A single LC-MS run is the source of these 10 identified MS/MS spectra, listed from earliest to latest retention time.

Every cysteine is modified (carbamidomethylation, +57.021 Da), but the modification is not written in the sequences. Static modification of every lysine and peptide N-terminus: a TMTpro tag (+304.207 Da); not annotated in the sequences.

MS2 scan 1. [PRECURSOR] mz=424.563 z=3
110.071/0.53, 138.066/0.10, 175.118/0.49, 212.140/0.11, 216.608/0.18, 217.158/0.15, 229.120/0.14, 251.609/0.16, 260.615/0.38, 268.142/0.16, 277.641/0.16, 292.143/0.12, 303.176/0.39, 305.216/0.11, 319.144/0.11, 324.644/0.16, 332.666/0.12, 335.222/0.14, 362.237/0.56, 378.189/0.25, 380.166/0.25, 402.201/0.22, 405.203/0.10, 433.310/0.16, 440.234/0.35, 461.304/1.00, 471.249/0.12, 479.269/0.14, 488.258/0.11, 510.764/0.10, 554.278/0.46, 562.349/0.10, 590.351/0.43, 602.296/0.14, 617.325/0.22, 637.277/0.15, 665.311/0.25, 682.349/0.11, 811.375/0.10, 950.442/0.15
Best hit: GVEQNHQR
Certainty: very high
Molecular formula: C46[13C]7H87N17[15N]2O17
Neutral mass: 1270.667 Da
What each peak is: immonium H = 110.071, y1+ = 175.118, y4++ = 277.641, y2+ = 303.176, tag ion = 305.216, b1+ = 362.237, internal QNH = 380.166, a2+ = 433.310, y3+ = 440.234, b2+ = 461.304, y4+ = 554.278, a3+ = 562.349, b3+ = 590.351, y5-NH3+ = 665.311, y6+ = 811.375

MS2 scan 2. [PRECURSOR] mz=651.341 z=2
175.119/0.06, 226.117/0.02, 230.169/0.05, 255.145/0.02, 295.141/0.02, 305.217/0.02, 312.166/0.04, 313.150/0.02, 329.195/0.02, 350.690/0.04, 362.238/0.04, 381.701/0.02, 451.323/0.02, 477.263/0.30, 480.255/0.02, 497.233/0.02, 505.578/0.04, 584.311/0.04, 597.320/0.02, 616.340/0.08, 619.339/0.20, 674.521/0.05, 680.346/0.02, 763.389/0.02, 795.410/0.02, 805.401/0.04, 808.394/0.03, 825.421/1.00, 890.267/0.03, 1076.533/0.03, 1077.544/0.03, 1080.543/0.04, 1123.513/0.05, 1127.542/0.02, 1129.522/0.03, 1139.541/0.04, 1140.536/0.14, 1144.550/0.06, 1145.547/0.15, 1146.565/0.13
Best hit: GDPGSSPAGPR
Certainty: very high
Molecular formula: C48[13C]7H89N15[15N]2O19
Neutral mass: 1300.667 Da
What each peak is: y1+ = 175.119, internal PAG = 226.117, y2-NH3+ = 255.145, tag ion = 305.217, y3-NH3+ = 312.166, internal SPAG = 313.150, y3+ = 329.195, b1+ = 362.238, b2+ = 477.263, y5-NH3+ = 480.255, internal PGSSPA = 497.233, y6+ = 584.311, b6+ = 805.401, y9-NH3+ = 808.394, y9+ = 825.421

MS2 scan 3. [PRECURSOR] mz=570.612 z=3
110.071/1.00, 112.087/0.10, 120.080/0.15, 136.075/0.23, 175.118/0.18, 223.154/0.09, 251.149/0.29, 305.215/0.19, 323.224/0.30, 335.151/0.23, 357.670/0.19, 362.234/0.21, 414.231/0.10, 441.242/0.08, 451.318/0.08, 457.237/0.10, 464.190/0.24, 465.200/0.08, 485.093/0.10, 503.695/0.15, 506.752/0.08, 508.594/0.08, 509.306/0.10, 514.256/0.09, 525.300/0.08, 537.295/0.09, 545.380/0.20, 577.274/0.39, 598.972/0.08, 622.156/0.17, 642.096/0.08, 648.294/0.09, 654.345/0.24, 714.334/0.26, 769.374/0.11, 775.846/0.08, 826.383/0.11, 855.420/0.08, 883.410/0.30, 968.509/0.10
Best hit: GYEDGGIHLECR
Certainty: very high
Molecular formula: C66[13C]7H113N19[15N]2O24S
Neutral mass: 1708.814 Da
What each peak is: immonium H = 110.071, immonium R-NH3 = 112.087, immonium Y = 136.075, y1+ = 175.118, internal IH-CO = 223.154, internal IH = 251.149, tag ion = 305.215, y2+ = 335.151, y5++ = 357.670, b1+ = 362.234, y3+ = 464.190, b2+ = 525.300, y4+ = 577.274, b3+ = 654.345, y5+ = 714.334, b4+ = 769.374, b5+ = 826.383, a6+ = 855.420, b6+ = 883.410

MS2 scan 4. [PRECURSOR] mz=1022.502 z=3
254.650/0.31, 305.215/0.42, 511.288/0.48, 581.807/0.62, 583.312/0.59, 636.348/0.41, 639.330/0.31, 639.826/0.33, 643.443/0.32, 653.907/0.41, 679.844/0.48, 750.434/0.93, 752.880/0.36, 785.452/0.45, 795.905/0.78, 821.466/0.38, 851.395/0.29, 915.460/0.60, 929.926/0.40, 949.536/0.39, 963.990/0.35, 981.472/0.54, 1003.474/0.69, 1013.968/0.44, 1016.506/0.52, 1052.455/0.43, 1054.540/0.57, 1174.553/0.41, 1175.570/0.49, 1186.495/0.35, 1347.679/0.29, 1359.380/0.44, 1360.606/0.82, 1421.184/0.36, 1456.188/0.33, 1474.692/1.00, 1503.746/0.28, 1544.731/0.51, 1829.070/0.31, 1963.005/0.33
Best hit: LTGSSAQEEASGVALGEAPDHSYESLR
Certainty: high
Molecular formula: C123[13C]7H206N34[15N]2O49
Neutral mass: 3064.484 Da
What each peak is: tag ion = 305.215, b5+ = 750.434, b6+ = 821.466, b7+ = 949.536, prec-H2O+++ = 1016.506, y10+ = 1174.553, b11-H2O+ = 1347.679, y12+ = 1360.606, b13-H2O+ = 1503.746, y14+ = 1544.731, b18+ = 1963.005

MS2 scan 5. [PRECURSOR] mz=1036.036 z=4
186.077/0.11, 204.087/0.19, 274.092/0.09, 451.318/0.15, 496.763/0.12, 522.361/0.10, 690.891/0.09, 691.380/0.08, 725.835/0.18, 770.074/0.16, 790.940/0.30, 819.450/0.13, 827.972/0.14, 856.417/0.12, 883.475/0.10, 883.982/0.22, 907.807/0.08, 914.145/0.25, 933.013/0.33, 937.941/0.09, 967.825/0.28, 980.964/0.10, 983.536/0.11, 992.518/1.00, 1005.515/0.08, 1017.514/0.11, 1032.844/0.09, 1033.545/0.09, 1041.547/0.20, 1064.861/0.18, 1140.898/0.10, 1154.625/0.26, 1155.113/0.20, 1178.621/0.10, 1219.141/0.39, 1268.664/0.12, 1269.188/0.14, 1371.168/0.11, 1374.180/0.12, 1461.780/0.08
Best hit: QKQEEESLGQVTDQVEVNAQNSVPDEEAK
Certainty: high
Molecular formula: C156[13C]21H289N41[15N]6O65
Neutral mass: 4140.115 Da
What each peak is: y1+ = 451.318, y6++ = 496.763, y2+ = 522.361, b6++ = 690.891, b8++ = 790.940, b9++ = 819.450, b10++ = 883.475, b11++ = 933.013, b12++ = 983.536, y6+ = 992.518, b15++ = 1154.625, y8+ = 1178.621, b16++ = 1219.141, b17++ = 1268.664

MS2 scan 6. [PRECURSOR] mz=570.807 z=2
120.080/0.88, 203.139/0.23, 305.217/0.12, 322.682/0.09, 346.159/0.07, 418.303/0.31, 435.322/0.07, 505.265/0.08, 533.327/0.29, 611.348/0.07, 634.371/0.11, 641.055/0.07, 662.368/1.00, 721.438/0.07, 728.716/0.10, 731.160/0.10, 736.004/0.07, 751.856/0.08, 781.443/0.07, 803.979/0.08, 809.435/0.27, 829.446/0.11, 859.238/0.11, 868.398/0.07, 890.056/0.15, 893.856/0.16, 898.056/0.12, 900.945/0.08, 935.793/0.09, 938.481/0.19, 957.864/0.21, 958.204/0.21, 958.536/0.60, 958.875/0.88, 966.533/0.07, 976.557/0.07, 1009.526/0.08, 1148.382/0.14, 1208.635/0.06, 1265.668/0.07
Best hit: IDEFEAL
Certainty: high
Not ruled out: LDEFEAL (very low)
Molecular formula: C46[13C]7H82N8[15N]2O17
Neutral mass: 1139.599 Da
What each peak is for the first candidate: immonium F = 120.080, y2+ = 203.139, tag ion = 305.217, b1+ = 418.303, b2+ = 533.327, a3+ = 634.371, b3+ = 662.368, a4+ = 781.443, b4+ = 809.435, b5+ = 938.481, b6+ = 1009.526

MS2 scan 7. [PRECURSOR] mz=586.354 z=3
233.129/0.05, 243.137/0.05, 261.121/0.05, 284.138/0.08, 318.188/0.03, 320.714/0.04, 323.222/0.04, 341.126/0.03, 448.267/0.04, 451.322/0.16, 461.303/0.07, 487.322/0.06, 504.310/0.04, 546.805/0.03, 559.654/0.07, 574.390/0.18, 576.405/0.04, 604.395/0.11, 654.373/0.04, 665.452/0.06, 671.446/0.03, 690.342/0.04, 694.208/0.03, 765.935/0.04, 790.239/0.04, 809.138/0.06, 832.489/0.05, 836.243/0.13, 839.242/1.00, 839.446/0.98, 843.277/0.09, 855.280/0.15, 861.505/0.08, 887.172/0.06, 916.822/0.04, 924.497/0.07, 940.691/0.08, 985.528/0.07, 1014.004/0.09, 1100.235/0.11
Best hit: LSVPMPYTLK
Certainty: high
Molecular formula: C70[13C]14H139N13[15N]4O20S
Neutral mass: 1756.040 Da
What each peak is: y1+ = 451.322, b2-H2O+ = 487.322, a3+ = 576.405, b3+ = 604.395, y3+ = 665.452, b5+ = 832.489

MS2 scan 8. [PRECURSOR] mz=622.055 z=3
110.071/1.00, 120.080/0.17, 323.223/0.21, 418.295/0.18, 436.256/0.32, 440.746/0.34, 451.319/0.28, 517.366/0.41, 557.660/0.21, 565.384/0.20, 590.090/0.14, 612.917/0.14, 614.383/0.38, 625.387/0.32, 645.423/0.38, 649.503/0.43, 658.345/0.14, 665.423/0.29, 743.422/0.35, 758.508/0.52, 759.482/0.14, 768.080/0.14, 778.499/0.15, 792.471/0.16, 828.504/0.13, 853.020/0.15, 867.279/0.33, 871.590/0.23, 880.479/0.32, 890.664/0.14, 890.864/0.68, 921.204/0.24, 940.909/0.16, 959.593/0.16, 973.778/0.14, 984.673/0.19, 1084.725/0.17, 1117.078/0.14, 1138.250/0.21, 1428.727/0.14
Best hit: LVQLILHEYK
Certainty: very high
Molecular formula: C76[13C]14H148N16[15N]4O21
Neutral mass: 1863.143 Da
What each peak is: immonium H = 110.071, b1+ = 418.295, y4++ = 440.746, y1+ = 451.319, b2+ = 517.366, y2+ = 614.383, b3+ = 645.423, y3+ = 743.422, b4+ = 758.508, b5+ = 871.590, y4+ = 880.479, b6+ = 984.673

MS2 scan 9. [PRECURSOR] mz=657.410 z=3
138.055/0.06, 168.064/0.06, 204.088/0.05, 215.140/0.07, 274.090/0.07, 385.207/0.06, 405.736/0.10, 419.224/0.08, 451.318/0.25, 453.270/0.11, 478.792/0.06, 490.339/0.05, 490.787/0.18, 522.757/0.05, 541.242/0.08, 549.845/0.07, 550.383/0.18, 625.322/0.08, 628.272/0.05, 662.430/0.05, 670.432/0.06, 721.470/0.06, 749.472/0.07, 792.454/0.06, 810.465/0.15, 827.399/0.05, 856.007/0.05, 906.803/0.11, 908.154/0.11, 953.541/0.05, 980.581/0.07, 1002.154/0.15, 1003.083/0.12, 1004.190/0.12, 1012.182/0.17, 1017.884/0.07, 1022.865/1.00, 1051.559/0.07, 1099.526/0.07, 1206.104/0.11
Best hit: VFSATLGLVDIVK
Certainty: high
Molecular formula: C80[13C]14H158N16[15N]4O24
Neutral mass: 1969.208 Da
What each peak is: y1+ = 451.318, y2+ = 550.383, b5-H2O+ = 792.454, b5+ = 810.465, b7+ = 980.581

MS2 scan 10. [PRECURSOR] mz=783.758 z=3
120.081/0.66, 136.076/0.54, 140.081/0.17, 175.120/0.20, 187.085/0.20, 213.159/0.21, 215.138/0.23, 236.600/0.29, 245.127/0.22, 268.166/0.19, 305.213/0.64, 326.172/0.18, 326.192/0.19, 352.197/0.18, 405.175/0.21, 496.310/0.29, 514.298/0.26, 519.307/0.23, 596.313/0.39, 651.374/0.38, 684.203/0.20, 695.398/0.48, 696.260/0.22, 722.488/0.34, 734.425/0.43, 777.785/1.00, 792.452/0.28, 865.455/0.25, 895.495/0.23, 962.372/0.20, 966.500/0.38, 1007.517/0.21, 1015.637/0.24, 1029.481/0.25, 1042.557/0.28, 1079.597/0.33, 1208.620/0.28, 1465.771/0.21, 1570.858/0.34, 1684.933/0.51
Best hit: AFQPFFVELTMPYSVIR
Certainty: very high
Molecular formula: C107[13C]7H170N22[15N]2O27S
Neutral mass: 2348.252 Da
What each peak is: immonium F = 120.081, immonium Y = 136.076, y1+ = 175.120, tag ion = 305.213, y10-NH3++ = 596.313, b3+ = 651.374, y6+ = 734.425, y7+ = 865.455, b5+ = 895.495, y8+ = 966.500, b6+ = 1042.557, y9+ = 1079.597, y10+ = 1208.620

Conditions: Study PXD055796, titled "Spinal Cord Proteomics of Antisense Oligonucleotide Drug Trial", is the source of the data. Sampled organism(s): Homo sapiens. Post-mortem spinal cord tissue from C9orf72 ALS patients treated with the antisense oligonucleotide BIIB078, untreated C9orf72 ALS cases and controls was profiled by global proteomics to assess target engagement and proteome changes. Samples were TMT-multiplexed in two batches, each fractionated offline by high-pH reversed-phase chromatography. Urea lysis, LysC/trypsin digestion, HLB desalting, TMT labelling with a pooled internal standard per batch, high-pH reversed-phase offline fractionation, nano C18 180-min gradient, data-dependent HCD MS/MS on Orbitrap Astral. Sample conditions: run type: fraction series; material: spinal cord tissue; extract: high-pH reversed-phase peptide fraction; fraction: 43. Digested with trypsin. MS2 spectra: HCD, acquired on Orbitrap Astral.